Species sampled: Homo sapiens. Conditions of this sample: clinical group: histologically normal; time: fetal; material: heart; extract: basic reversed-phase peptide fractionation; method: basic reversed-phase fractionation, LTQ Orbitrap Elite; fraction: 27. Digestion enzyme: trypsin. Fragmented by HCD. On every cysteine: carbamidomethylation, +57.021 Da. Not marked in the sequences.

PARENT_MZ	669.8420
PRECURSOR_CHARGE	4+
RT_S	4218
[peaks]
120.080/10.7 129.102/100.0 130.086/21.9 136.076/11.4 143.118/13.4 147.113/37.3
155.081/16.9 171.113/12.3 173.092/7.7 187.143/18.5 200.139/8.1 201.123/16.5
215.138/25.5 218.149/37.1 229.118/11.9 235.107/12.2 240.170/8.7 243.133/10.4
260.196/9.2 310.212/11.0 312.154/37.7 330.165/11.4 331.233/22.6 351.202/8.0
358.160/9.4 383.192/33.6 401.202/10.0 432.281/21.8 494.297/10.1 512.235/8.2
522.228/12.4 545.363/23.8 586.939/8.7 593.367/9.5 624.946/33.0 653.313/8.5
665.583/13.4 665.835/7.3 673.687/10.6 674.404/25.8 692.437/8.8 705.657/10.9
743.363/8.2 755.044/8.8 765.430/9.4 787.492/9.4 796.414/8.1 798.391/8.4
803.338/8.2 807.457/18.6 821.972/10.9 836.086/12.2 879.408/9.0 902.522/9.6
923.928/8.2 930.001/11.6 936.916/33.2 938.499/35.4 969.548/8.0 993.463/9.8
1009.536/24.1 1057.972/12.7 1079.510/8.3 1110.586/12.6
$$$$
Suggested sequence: (+43.01)-KLEDECSELKRDIDDLELTLAK - 99%
PTMs: carbamylation on the N-terminus
Formula: C112H190N30O43S
Calculated mass: 2675.3324 Da
Precursor mass error: +2.4 ppm
Share of listed intensity explained: 52%
Protein: Myosin-7 (MYH7, P12883)
Location: 942-963
Neutral mass: 2675.339 Da
Peaks accounted for: y1-H2O = 129.102 | y1-NH3 = 130.086 | y1 = 147.113 | y2-H2O = 200.139 | y2-NH3 = 201.123 | y2 = 218.149 | SEL-H2O internal = 312.154 | SEL internal = 330.165 | y3 = 331.233 | LED internal = 358.160 | y4 = 432.281 | b4-NH3 = 512.235 | y5 = 545.363 | p-NH3 4+ = 665.583 | p-NH3 4+ M+1 = 665.835 | y17 3+ = 673.687 | y6 = 674.404 | y19 3+ = 755.044 | y13 2+ = 765.430 | y7 = 787.492 | y14 2+ = 821.972 | b14-NH3 2+ = 879.408 | y8 = 902.522 | y16 2+ = 930.001 | b15-NH3 2+ = 936.916 | b16-NH3 2+ = 993.463 | b17-NH3 2+ = 1057.972